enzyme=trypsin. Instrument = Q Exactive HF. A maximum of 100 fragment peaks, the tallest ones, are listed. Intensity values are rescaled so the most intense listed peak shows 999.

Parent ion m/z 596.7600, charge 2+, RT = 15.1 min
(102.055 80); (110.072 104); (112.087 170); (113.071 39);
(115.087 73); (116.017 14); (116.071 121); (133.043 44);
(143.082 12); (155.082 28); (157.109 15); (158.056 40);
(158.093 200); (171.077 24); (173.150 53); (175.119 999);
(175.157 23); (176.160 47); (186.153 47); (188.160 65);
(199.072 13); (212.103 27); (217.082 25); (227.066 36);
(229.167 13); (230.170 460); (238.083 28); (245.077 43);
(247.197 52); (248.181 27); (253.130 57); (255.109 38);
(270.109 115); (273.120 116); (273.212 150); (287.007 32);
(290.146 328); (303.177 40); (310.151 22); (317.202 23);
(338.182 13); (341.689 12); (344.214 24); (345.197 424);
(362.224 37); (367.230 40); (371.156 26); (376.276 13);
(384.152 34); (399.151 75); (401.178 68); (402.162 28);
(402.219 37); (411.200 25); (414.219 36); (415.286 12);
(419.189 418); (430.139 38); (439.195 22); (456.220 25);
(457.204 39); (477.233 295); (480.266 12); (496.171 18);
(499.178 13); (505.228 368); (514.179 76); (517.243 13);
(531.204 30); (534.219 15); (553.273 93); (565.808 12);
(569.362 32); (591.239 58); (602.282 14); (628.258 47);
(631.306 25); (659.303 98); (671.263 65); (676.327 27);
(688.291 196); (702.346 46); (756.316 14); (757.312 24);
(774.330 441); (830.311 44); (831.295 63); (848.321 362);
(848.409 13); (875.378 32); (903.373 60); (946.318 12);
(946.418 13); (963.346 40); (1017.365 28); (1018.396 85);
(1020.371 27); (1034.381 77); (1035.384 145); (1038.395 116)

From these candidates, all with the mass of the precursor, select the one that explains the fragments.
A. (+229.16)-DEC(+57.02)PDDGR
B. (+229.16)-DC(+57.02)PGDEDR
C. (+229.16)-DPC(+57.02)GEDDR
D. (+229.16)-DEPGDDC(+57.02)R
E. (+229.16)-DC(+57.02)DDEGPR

Answer B: (+229.16)-DC(+57.02)PGDEDR.

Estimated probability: 0.99
Fragment annotation: imm(E) (102.055); imm(R-NH3) (112.087); imm(C(cam)) (133.043); internal-PG (155.082); y1-H2O (157.109); y1-NH3 (158.093); y1 (175.119); internal-DE-CO (217.082); internal-DE-H2O (227.066); whole tag (230.170); internal-DE (245.077); internal-PGD (270.109); y2-NH3 (273.120); y2 (290.146); a1 (317.202); b1 (345.197); internal-PGDE (399.151); y3-H2O (401.178); y3-NH3 (402.162); y3 (419.189); internal-C(+57.02)PGD (430.139); a2 (477.233); b2 (505.228); internal-PGDED (514.179); y4 (534.219); y5 (591.239); b3 (602.282); a4 (631.306); b4 (659.303); y6-NH3 (671.263); y6 (688.291); b5-H2O (756.316); b5 (774.330); y7-H2O (830.311); y7-NH3 (831.295); y7 (848.321); a6 (875.378); b6 (903.373); b7 (1018.396)